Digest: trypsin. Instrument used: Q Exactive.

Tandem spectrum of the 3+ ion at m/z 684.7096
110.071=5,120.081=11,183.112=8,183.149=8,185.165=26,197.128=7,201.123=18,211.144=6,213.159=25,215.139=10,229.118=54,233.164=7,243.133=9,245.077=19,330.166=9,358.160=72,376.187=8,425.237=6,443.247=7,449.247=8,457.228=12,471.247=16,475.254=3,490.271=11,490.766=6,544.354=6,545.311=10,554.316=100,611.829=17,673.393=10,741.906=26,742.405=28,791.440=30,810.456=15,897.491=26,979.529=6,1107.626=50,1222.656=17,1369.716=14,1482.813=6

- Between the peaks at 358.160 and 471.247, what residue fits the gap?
  A residue mass of 113.084, that of leucine or isoleucine (L/I), matches the observed gap of 113.087.

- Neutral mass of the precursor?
  2051.107 Da, from (m/z − 1.00728) × 3.

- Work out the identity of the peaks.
  110.071 [Imm-H]; 120.081 [Imm-F]; 183.149 [int(PL-CO)]; 185.165 [int(IV-CO)]; 201.123 [a2]; 211.144 [int(PL)]; 213.159 [int(IV)]; 215.139 [int(EI-CO)]; 229.118 [b2]; 243.133 [int(EI)]; 245.077 [int(DE)]; 330.166 [a3]; 358.160 [b3]; 376.187 [int(IFD)]; 443.247 [a4]; 449.247 [y7^2]; 457.228 [int(DEIV)]; 471.247 [b4]; 475.254 [int(VIFD)]; 544.354 [y4]; 545.311 [y9-H2O^2]; 554.316 [y9^2]; 611.829 [y10^2]; 673.393 [y5]; 741.906 [y12^2]; 742.405 [y12^2 isotope]; 791.440 [y13^2]; 810.456 [y6]; 897.491 [y7]; 1107.626 [y9]; 1222.656 [y10]; 1369.716 [y11]; 1482.813 [y12]

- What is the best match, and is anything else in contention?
  LDEIVIFDPLSHEQLRK 99%

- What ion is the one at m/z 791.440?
  The signal at m/z 791.440 corresponds to y13^2, namely the last 13 residues (VIFDPLSHEQLRK), charge 2+.

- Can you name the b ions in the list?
  b2, b3 and b4.